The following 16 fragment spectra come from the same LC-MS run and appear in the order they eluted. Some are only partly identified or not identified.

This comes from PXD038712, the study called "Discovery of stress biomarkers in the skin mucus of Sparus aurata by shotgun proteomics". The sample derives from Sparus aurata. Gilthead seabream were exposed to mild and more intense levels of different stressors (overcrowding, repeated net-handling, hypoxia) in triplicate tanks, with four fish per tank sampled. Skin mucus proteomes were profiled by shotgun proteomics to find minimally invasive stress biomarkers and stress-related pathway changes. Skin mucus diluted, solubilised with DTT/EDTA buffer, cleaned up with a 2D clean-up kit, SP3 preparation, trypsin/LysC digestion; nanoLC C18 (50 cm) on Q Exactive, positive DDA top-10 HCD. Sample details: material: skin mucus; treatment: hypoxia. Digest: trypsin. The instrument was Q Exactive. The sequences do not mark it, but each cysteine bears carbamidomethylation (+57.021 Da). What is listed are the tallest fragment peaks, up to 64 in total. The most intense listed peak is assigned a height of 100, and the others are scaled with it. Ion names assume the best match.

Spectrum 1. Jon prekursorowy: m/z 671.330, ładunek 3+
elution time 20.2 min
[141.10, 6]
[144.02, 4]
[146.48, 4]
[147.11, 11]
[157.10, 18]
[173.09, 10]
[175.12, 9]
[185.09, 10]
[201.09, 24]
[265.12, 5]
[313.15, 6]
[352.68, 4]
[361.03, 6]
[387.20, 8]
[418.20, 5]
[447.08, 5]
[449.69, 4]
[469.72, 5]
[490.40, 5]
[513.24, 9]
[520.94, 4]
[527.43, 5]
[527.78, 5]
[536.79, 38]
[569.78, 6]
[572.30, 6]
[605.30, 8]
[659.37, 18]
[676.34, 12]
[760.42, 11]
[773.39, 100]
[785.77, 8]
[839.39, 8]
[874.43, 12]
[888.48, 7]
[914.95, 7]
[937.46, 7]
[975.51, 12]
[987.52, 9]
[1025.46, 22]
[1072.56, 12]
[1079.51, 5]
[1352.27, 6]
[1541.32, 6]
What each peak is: a2 at 157.10, y1 at 175.12, b2 at 185.09, y7++ at 387.20, b10++ at 513.24, b11++ at 569.78, y5 at 605.30, y6 at 676.34, y7 at 773.39, b8 at 839.39, y8 at 874.43, y9 at 987.52, b10 at 1025.46
Candidate sequences:
#1 SPPREGSQGELTPANSQTR	90%
Neutral mass: 2010.968 Da

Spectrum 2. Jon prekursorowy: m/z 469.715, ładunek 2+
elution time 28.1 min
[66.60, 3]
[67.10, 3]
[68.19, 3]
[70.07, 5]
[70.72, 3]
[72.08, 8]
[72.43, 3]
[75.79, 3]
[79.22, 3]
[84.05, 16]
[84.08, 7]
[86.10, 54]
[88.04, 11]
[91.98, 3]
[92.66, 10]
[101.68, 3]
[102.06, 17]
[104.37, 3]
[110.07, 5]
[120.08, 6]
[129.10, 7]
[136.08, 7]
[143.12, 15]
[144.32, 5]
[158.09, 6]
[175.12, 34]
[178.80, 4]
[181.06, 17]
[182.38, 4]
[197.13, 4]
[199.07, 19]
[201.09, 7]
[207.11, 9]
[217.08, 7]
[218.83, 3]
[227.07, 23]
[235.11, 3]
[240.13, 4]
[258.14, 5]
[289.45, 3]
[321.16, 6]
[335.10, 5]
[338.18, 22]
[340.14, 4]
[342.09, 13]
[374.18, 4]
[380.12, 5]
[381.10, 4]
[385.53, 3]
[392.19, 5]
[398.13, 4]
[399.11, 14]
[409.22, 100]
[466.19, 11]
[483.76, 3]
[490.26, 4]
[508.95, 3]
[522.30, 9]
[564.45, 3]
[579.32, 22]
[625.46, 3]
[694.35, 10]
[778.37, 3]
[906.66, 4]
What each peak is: imm. E-H2O at 84.05, imm. L/I at 86.10, imm. D at 88.04, a1 at 102.06, imm. Y at 136.08, y1-NH3 at 158.09, y1 at 175.12, AY-CO internal at 207.11, a2 at 217.08, b2-H2O at 227.07, AY internal at 235.11, y2-NH3 at 321.16, y2 at 338.18, b3-H2O at 342.09, y3-NH3 at 392.19, b4-H2O at 399.11, y3 at 409.22, y4 at 522.30, y5 at 579.32, y6 at 694.35
Candidate sequences:
#1 EDDGIAYR	99%
Neutral mass: 937.415 Da

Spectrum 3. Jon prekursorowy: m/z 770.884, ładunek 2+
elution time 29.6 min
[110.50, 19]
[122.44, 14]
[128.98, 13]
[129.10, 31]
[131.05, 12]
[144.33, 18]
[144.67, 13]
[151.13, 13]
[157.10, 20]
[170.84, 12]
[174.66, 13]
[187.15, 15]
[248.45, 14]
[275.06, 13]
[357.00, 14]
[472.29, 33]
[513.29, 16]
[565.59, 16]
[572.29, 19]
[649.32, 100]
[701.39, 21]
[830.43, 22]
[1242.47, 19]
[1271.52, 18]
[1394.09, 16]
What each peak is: a2 at 129.10, b2 at 157.10, y4 at 472.29, y11++ at 572.29, y13++ at 649.32, y7 at 701.39, y8 at 830.43
Candidate sequences:
#1 GVSPGPSEESAAPVTR	90%
Neutral mass: 1539.753 Da

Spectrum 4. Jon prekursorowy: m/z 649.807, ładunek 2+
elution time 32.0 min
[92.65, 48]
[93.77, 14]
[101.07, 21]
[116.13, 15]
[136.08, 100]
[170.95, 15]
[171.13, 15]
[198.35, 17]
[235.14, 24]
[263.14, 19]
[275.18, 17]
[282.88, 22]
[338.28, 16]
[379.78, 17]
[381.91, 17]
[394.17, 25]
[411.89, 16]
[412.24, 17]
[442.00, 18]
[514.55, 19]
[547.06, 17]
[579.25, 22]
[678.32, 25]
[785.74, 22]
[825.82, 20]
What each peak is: imm. Q at 101.07, imm. Y at 136.08, y3 at 394.17, y5 at 579.25, y6 at 678.32
Candidate sequences:
#1 LSYQEVGQCSK	90%
Neutral mass: 1297.599 Da

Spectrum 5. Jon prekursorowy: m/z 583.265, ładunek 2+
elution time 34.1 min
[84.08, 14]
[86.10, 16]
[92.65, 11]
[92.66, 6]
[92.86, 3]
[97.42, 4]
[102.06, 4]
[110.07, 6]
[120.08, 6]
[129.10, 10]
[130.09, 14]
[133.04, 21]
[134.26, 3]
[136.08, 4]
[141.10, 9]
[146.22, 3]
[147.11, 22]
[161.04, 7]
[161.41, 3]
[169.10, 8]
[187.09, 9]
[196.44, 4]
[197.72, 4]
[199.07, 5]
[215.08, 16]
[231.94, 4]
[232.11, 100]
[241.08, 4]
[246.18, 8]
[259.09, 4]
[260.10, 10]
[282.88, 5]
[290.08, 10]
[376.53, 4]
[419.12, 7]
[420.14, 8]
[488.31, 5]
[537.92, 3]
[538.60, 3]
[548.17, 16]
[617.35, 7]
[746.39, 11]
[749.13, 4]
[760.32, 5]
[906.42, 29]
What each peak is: imm. K-NH3 at 84.08, imm. L/I at 86.10, imm. E at 102.06, y1-H2O at 129.10, y1-NH3 at 130.09, a1 at 133.04, y1 at 147.11, a2 at 232.11, EE-H2O internal at 241.08, y2 at 246.18, EE internal at 259.09, b2 at 260.10, CE internal at 290.08, CEE internal at 419.12, b3 at 420.14, y4 at 488.31, CEEE internal at 548.17, y5 at 617.35, y6 at 746.39, y7 at 906.42
Candidate sequences:
#1 CVCEEELVK	99%
Neutral mass: 1164.515 Da

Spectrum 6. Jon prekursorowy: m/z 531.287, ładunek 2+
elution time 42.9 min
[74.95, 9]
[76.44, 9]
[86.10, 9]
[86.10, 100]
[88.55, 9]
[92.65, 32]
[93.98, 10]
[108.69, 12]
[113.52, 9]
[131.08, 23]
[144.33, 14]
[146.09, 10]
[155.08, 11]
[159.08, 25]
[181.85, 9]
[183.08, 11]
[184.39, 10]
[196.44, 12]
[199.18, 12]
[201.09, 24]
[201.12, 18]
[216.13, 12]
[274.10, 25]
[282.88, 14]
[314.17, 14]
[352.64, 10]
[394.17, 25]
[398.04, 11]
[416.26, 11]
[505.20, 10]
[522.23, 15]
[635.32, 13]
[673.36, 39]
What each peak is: imm. L/I at 86.10, b2-H2O at 183.08, b2 at 201.09, y2-H2O at 216.13, b3 at 314.17, y3 at 394.17, y4-NH3 at 505.20, y4 at 522.23, y5 at 635.32
Candidate sequences:
#1 EALLIQCSK	99%
Neutral mass: 1060.559 Da

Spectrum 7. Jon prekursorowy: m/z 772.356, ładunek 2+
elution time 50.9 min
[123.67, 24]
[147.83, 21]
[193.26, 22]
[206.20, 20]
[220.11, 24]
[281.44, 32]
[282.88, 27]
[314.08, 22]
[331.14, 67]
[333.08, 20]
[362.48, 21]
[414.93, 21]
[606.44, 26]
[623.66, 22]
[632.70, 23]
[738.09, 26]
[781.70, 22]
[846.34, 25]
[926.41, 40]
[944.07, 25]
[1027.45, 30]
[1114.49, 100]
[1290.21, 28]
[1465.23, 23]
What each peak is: b3 at 331.14, y9 at 926.41, y10 at 1027.45, y11 at 1114.49
Candidate sequences:
#1 MAQVSTGSSQMGFGR	90%
Neutral mass: 1542.697 Da

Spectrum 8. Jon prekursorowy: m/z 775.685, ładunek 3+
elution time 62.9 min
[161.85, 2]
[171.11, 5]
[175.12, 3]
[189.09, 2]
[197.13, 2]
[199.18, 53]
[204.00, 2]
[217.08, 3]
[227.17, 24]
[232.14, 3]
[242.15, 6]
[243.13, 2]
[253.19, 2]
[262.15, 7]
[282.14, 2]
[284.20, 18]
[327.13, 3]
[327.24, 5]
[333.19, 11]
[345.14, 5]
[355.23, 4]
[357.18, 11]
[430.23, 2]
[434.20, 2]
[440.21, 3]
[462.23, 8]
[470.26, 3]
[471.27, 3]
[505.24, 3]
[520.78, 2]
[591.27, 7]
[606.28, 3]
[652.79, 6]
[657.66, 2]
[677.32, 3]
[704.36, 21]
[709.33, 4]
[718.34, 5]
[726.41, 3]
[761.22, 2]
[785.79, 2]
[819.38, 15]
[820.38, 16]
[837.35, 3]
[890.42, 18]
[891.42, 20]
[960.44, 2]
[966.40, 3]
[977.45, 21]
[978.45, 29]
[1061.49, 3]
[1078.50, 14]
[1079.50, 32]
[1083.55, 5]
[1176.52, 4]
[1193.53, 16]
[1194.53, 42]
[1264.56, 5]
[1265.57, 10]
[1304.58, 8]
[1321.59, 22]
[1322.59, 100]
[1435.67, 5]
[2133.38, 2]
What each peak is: y1 at 175.12, y2 at 262.15, y4 at 434.20, y5 at 505.24, y6 at 606.28, y7 at 677.32, b6 at 726.41, y8 at 837.35, y9 at 966.40, b10 at 1083.55
Candidate sequences:
#1 VREILDENGGFEECATAGDSR	90%
Neutral mass: 2324.033 Da
Likely interfering peptide: ILGADTSADLEETGR (2+), giving b2 at 227.17, y2 at 232.14, b3 at 284.20, y3 at 333.19, b4 at 355.23, y4 at 462.23, b5 at 470.26, y5 at 591.27, y6 at 704.36, y7 at 819.38, y8 at 890.42, y9 at 977.45, y10 at 1078.50, y11 at 1193.53, y12 at 1264.56, y13 at 1321.59

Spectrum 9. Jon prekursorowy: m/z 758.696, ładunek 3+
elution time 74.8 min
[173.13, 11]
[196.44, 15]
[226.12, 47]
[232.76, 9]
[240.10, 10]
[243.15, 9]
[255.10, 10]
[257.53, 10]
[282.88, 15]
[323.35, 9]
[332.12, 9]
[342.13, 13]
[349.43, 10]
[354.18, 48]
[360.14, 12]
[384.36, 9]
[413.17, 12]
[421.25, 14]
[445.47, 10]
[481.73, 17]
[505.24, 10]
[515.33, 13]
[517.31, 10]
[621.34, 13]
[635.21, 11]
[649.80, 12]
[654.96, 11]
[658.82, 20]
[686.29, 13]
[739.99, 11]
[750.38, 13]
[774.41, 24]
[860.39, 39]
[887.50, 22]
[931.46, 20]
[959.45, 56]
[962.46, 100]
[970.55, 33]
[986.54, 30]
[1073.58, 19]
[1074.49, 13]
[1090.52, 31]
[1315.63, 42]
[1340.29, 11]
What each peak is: PQ internal at 226.12, PDE internal at 342.13, PQQ internal at 354.18, PDEA internal at 413.17, y3 at 421.25, y8++ at 481.73, y5 at 621.34, y11-NH3++ at 649.80, b7-H2O at 686.29, y6 at 750.38, b9 at 860.39, a10 at 931.46, b10 at 959.45, y8 at 962.46, y9 at 1090.52, y11 at 1315.63
Candidate sequences:
#1 HTGFSSSVGVPQQPDEAEFVR	90%
Neutral mass: 2273.066 Da

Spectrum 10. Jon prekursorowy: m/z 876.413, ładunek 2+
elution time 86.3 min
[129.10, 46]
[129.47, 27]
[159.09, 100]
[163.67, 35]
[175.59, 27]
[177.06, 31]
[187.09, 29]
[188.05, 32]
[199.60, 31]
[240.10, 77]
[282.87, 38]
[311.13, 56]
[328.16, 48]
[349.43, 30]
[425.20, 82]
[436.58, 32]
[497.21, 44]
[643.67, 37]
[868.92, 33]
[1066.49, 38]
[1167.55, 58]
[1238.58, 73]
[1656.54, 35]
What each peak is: y1-H2O at 129.10, imm. W at 159.09, b2-NH3 at 240.10, b3-NH3 at 311.13, b3 at 328.16, y3 at 425.20, b4-NH3 at 497.21, y9 at 1066.49, y10 at 1167.55, y11 at 1238.58
Candidate sequences:
#1 QQAWATDDVAQIYDK	90%
Neutral mass: 1750.811 Da

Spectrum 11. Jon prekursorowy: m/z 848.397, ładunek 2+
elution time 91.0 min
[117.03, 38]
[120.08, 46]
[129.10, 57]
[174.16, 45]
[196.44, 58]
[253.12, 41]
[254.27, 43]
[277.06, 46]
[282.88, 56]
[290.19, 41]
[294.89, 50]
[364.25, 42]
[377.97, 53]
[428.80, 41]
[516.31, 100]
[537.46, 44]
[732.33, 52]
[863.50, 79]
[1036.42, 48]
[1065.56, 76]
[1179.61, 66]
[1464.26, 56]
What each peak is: imm. F at 120.08, y4 at 516.31, y7 at 863.50, y9 at 1065.56, y10 at 1179.61
Candidate sequences:
#1 ADQDSNSDSFIEVIR	90%
Neutral mass: 1694.779 Da

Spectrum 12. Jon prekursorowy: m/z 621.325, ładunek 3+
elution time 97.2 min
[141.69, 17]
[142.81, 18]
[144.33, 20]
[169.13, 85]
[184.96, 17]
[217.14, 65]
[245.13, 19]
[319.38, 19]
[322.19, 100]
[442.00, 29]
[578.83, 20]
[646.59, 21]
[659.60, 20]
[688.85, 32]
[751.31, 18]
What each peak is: a2 at 217.14, b2 at 245.13, y2 at 322.19, y12++ at 688.85
Candidate sequences:
#1 LMLQIDNGRLAAEDFR	60%
Neutral mass: 1860.953 Da

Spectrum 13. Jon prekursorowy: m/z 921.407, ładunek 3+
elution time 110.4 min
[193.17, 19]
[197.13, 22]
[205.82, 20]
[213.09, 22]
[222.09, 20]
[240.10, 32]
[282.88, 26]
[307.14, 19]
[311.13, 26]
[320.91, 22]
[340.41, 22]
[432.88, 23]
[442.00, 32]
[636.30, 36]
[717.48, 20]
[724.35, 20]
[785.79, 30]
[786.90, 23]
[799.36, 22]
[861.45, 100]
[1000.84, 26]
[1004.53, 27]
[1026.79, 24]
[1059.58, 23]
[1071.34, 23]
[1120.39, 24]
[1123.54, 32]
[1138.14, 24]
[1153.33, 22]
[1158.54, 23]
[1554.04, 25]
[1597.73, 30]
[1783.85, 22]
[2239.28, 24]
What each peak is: b2-NH3 at 240.10, y2 at 307.14, b3-NH3 at 311.13, y5 at 636.30, y13++ at 799.36, y7 at 861.45, y9 at 1123.54, y13 at 1597.73
Candidate sequences:
#1 QQASCLGFSGEPDFDFDPKTDLCK	60%
Neutral mass: 2761.199 Da

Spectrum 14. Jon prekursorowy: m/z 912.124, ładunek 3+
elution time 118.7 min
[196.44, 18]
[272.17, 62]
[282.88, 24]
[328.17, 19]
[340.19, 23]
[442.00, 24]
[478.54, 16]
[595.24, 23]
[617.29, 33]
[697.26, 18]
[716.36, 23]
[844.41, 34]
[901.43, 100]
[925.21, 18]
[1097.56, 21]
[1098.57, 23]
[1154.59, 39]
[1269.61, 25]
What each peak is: y2 at 272.17, PLE internal at 340.19, y5 at 617.29, y6 at 716.36, y8 at 844.41, y9 at 901.43, y11 at 1097.56, y11 M+1 at 1098.57, y12 at 1154.59, y13 at 1269.61
Candidate sequences:
#1 TANNNSLLPLELGGADGPVGGAVESEPR	90%
Neutral mass: 2733.350 Da

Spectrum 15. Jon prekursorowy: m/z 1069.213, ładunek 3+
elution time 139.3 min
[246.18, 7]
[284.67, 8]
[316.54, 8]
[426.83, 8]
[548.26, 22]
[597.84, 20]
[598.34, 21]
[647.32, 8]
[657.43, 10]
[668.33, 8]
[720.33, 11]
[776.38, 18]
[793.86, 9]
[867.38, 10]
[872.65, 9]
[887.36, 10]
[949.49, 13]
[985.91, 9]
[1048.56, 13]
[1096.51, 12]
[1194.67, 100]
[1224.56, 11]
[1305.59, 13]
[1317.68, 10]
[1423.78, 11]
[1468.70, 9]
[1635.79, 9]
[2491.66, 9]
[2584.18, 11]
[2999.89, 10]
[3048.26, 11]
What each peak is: y2 at 246.18, y11++ at 597.84, y11++ M+1 at 598.34, y6 at 657.43, y11 at 1194.67, b12-H2O at 1305.59
Candidate sequences:
#1 GLHSTNQDELLDDFVVVEPPVEDQGIIVK	60%
Neutral mass: 3204.617 Da

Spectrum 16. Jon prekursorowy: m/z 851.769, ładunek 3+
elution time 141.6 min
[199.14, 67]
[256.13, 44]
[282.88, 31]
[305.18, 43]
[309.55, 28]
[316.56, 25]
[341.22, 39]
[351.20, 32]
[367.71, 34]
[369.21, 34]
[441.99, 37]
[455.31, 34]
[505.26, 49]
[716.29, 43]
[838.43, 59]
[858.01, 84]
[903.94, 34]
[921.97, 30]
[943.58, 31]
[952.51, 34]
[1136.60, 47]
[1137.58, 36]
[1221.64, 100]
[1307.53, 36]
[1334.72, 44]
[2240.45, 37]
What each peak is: b2 at 199.14, y3 at 305.18, y5 at 505.26, PCTVEE internal at 716.29, y8 at 838.43, y11 at 1136.60
Candidate sequences:
#1 VVLPCTVEEYQVGQLFSVAEASK	60%
Neutral mass: 2552.285 Da
Likely interfering peptide: APSIIFIDELDAIGTK (2+), giving b3 at 256.13, b4 at 369.21, y11 at 1221.64, y12 at 1334.72